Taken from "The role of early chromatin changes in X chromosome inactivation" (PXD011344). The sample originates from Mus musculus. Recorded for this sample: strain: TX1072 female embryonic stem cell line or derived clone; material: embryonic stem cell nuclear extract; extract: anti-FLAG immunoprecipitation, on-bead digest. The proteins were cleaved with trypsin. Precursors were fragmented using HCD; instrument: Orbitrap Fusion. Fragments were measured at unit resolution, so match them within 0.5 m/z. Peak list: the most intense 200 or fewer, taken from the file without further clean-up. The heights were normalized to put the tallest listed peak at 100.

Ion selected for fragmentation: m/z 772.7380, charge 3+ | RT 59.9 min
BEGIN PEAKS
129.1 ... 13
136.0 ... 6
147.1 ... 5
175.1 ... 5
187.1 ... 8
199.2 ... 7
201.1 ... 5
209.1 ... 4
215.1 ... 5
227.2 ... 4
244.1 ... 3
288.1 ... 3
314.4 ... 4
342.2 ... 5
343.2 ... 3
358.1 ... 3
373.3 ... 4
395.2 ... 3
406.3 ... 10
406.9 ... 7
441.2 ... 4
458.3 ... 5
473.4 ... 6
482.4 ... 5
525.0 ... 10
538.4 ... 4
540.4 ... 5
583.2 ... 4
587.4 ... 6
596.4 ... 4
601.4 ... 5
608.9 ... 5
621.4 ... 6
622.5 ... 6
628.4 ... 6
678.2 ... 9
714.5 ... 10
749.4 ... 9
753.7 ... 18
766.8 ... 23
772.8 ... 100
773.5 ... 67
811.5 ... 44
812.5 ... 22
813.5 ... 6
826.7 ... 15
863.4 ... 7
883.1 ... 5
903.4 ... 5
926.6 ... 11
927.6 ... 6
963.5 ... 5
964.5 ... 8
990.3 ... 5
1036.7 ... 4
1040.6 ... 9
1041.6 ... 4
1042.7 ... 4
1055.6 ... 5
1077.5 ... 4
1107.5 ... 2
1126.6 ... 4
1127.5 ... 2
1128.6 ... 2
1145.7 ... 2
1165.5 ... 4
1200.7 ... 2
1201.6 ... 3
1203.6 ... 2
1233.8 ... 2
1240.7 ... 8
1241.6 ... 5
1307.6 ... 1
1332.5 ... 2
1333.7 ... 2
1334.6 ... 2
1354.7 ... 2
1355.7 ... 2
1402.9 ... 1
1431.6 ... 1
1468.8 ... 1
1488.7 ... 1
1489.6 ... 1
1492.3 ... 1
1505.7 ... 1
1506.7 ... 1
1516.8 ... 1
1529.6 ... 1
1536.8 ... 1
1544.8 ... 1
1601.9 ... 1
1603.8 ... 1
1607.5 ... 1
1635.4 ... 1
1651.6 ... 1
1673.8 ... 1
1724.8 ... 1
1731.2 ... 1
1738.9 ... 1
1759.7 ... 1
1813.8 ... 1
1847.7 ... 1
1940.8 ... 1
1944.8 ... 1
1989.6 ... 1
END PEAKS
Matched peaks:
175.1	y1
373.3	y3
187.1	y3++
714.5	y6
811.5	y7
406.3	y7++
926.6	y8
1055.6	y9
1126.6	y10
1240.7	y11
458.3	b4
749.4	b6
963.5	b8
482.4	b8++
1505.7	b13
753.7	b13++
441.2	b4-NH3
766.8	precursor-H2O+++
136.0	Imm-Y
812.5	y7 isotope
927.6	y8 isotope
1127.5	y10 isotope
1241.6	y11 isotope
1506.7	b13 isotope
Interpretation: ARDDYKTLINAEDPPMIVVR, high
Modifications: none | Chemical formula: C101H166N28O32S | Mass error: -0.9 ppm | Backbone bonds with an ion: 11 of 19 | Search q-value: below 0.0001 | Protein: Ras GTPase-activating-like protein IQGAP1 (Iqgap1, Q9JKF1) | Organism: Mus musculus | Measured neutral mass: 2315.192 Da